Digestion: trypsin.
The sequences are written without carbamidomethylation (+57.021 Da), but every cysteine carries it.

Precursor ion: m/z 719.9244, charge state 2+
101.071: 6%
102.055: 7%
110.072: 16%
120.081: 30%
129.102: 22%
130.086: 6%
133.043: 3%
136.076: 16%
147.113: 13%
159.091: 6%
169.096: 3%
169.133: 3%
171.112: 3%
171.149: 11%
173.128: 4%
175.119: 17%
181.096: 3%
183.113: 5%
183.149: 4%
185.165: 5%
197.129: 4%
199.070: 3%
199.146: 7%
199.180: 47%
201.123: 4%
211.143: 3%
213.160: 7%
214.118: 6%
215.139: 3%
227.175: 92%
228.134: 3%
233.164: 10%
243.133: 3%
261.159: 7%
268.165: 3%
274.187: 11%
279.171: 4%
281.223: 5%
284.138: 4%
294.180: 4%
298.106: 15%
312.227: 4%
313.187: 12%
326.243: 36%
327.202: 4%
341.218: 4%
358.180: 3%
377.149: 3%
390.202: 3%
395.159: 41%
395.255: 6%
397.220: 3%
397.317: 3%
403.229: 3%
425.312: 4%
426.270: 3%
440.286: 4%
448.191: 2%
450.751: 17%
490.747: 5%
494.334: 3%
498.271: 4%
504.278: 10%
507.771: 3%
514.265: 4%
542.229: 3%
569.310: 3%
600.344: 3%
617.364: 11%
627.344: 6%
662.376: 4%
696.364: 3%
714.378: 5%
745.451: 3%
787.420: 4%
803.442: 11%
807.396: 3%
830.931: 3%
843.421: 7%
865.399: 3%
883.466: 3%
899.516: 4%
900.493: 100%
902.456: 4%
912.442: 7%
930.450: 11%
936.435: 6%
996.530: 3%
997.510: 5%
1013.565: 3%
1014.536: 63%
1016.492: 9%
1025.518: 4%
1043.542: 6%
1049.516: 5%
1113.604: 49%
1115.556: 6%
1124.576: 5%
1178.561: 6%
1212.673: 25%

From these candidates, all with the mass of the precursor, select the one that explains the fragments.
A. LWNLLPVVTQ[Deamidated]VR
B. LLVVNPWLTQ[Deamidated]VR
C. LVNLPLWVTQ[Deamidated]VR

Option B, LLVVNPWLTQ[Deamidated]VR. Matches among the b and y ions: 4 for A, 15 for B and 7 for C.

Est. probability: 0.99
Marked peaks: 159.091 is imm(W), 175.119 is y1, 185.165 is int LV-28, 197.129 is int LT-18, 199.180 is a2, 213.160 is int LV, 214.118 is int VN, 215.139 is int LT, 227.175 is b2, 274.187 is y2, 284.138 is int PW, 312.227 is int LVV, 313.187 is int VVN, 326.243 is b3, 397.220 is int PWL, 397.317 is a4, 403.229 is y3, 425.312 is b4, 426.270 is int LVVN, 450.751 is y7^2, 498.271 is int PWLT, 504.278 is y4, 507.771 is y8^2, 617.364 is y5, 803.442 is y6, 883.466 is y7-17, 900.493 is y7, 996.530 is y8-18, 997.510 is y8-17, 1014.536 is y8, 1113.604 is y9, 1212.673 is y10